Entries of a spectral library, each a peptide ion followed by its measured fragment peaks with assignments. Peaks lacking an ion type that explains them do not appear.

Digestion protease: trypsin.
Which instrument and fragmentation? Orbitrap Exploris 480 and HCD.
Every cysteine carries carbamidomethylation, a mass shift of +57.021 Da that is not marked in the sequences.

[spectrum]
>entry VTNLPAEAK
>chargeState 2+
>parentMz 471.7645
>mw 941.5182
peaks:
(129.102,87) [y1-H2O]
(130.086,14) [y1-NH3]
(147.113,22) [y1]
(173.129,51) [a2]
(183.113,12) [b2-H2O]
(200.139,14) [y2-H2O]
(201.123,26) [b2]
(218.150,18) [y2]
(297.155,21) [b3-H2O]
(298.138,22) [b3-NH3]
(315.167,13) [b3]
(369.177,17) [internal PAEA]
(515.282,100) [y5]
(628.367,18) [y6]
(742.409,35) [y7]
(843.455,25) [y8]
Probability: 0.99